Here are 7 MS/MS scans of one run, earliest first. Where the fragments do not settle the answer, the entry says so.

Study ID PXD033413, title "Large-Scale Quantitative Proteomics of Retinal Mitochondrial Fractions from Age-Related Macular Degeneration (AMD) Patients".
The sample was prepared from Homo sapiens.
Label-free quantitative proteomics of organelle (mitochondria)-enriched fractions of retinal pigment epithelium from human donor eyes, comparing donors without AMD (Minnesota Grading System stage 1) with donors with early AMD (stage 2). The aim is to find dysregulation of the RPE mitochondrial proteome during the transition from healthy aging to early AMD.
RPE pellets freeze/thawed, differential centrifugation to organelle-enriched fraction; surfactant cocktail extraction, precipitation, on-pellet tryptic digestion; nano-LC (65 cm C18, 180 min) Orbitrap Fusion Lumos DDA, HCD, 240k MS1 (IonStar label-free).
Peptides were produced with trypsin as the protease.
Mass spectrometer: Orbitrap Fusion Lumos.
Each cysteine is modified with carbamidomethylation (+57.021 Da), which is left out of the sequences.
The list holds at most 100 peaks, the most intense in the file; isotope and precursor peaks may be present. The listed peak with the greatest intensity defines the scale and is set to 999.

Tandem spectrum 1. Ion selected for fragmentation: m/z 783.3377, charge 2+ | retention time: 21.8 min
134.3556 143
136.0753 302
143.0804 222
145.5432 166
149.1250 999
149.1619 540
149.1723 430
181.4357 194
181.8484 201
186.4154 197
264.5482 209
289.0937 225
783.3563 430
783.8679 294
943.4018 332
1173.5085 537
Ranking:
* AASYTEEDENHTAK	about even
Fragment matches: imm Y (136.0753), b2 (143.0804), y8 (943.4018), y10 (1173.5085)

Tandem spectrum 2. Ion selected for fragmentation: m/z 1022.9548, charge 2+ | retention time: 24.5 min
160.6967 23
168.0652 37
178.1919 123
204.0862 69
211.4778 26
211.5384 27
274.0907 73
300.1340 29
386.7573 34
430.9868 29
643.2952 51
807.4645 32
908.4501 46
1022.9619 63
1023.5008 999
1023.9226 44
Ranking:
* NGQVCFSTQDHKPCNPR	about even
Fragment matches: b3 (300.1340), y5 (643.2952), y7 (908.4501), precursor++ (1022.9619)

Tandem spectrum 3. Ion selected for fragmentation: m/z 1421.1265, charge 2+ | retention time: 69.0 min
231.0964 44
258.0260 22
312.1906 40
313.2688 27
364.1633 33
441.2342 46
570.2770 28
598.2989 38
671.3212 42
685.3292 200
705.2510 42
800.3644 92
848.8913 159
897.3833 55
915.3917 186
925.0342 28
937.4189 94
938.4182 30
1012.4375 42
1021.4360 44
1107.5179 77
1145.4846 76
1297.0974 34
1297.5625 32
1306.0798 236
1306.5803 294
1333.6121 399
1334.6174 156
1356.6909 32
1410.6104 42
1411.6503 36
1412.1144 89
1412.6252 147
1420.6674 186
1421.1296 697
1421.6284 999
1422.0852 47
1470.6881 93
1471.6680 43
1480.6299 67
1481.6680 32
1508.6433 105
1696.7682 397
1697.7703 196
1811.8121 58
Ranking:
* TEPLTEETEDPEHPEGIHDSFFER	almost certain
Elemental formula: C123H177N31O47; Order not fixed by the main ion series: T1-E2, P3-L4, T5-E6, T8-E9, P11-E12, P14-E15, G16-I17, F21-R24
Fragment matches: b2 (231.0964), PLT internal (312.1906), PEH internal (364.1633), b4 (441.2342), PLTEE internal (570.2770), y4 (598.2989), b6 (671.3212), y5 (685.3292), b7 (800.3644), y14++ (848.8913), y15-H2O++ (897.3833), y7 (937.4189), y7 iso1 (938.4182), b9-H2O (1012.4375), b18++ (1021.4360), y9 (1107.5179), b10 (1145.4846), y22-NH3++ (1297.5625), y22++ (1306.0798), y22++ iso1 (1306.5803), y11 (1333.6121), y11 iso1 (1334.6174), precursor-H2O++ (1412.1144), precursor-H2O++ iso1 (1412.6252), precursor++ (1421.1296), precursor++ iso1 (1421.6284), y12 (1470.6881), b13 (1508.6433), y14 (1696.7682), y14 iso1 (1697.7703), y15 (1811.8121)

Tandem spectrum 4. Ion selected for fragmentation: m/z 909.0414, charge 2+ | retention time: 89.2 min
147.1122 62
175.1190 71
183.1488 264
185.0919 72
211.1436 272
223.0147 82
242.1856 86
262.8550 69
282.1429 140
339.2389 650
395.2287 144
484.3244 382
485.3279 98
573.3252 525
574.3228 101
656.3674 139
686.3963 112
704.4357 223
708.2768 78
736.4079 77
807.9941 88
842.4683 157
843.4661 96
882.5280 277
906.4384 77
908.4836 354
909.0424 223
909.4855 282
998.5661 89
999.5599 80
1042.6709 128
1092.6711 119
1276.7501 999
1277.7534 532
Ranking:
* TTPLKPSPLPVIPDTIK	highly likely
Elemental formula: C85H145N19O24; Order not fixed by the main ion series: P3-K5, P6-S7, P8-L9, P10-V11, P13-I16
Fragment matches: y1 (147.1122), PL-CO internal (183.1488), b2-H2O (185.0919), PL internal (211.1436), y2-H2O (242.1856), b3-H2O (282.1429), PLK internal (339.2389), b4-H2O (395.2287), y5 (573.3252), y6 (686.3963), y15++ (807.9941), y8 (882.5280), precursor++ (909.0424), y10 (1092.6711), y12 (1276.7501), y12 iso1 (1277.7534)

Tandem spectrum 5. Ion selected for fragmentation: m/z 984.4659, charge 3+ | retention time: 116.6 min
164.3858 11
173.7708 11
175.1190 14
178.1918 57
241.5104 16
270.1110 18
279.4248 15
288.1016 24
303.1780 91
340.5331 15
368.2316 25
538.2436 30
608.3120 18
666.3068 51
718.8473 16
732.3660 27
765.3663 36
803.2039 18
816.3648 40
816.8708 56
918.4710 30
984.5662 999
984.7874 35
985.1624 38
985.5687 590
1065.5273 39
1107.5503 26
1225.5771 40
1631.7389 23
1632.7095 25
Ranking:
* (ac)-MNLHQVLTGAVNPGDHCFSVGSIGDQR	highly likely
Elemental formula: C124H195N39O41S2; Order not fixed by the main ion series: M1-N2, L3-H4, L7-A10, V11-N12, P13-H16, S19-V20, G21-D25
Fragment matches: y1 (175.1190), PGD internal (270.1110), b2 (288.1016), y2 (303.1780), b4 (538.2436), b5 (666.3068), y7 (732.3660), b6 (765.3663), y15++ (816.3648), y15++ iso1 (816.8708), y9 (918.4710), y10 (1065.5273), b10 (1107.5503), y11 (1225.5771), y15 (1631.7389)

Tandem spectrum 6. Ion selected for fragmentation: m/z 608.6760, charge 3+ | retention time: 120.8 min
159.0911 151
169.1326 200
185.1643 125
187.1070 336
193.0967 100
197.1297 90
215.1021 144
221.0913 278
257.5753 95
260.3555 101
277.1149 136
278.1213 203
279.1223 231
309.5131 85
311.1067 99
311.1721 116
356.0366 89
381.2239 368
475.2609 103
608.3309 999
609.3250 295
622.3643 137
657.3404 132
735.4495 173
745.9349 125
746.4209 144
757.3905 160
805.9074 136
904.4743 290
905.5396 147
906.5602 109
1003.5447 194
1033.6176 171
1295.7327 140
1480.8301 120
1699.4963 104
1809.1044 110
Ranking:
* YGLPVNFQAVLLQPHK	highly likely
Elemental formula: C87H134N22O21; Order not fixed by the main ion series: Y1-G2, P4-F7, Q8-V10, L12-Q13, P14-K16
Fragment matches: a2 (193.0967), b2 (221.0913), PVN internal (311.1721), y3 (381.2239), y5 (622.3643), y6 (735.4495), y13++ (745.9349), y9 (1033.6176)

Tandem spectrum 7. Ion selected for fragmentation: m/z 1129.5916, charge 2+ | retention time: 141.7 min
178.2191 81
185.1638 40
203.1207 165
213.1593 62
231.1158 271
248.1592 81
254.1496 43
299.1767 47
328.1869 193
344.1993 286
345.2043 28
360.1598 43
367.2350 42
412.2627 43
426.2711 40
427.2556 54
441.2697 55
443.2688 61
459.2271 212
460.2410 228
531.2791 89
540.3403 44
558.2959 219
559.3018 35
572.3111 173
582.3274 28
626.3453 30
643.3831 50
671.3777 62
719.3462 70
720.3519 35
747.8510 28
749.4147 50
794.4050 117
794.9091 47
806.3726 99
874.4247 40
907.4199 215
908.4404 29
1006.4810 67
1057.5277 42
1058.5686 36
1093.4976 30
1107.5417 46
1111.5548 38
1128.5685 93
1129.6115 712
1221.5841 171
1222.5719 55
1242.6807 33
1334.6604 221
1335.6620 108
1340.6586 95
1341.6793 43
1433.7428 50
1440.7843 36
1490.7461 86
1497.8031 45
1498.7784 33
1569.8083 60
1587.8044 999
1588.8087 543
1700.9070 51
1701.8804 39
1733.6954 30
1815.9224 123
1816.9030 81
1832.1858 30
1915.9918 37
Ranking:
* MVLVDLPGVINTVTSGMAPDTK	almost certain
Elemental formula: C98H168N24O32S2; Order not fixed by the main ion series: M1-V2, G16-M17, P19-D20, T21-K22
Fragment matches: VL-CO internal (185.1638), a2 (203.1207), VL internal (213.1593), b2 (231.1158), y2 (248.1592), PGV internal (254.1496), LVD internal (328.1869), b3 (344.1993), b3 iso1 (345.2043), LPGV internal (367.2350), VLVD internal (427.2556), LVDL internal (441.2697), b4 (443.2688), y4 (460.2410), y5 (531.2791), b5 (558.2959), b5 iso1 (559.3018), PGVINT internal (582.3274), a6 (643.3831), b6 (671.3777), y7 (719.3462), y7 iso1 (720.3519), y16++ (794.4050), y16++ iso1 (794.9091), y8 (806.3726), y9 (907.4199), y10 (1006.4810), y11 (1107.5417), y12 (1221.5841), y13 (1334.6604), y13 iso1 (1335.6620), y14 (1433.7428), y15 (1490.7461), y16-H2O (1569.8083), y16 (1587.8044), y16 iso1 (1588.8087), y17 (1700.9070), y18 (1815.9224)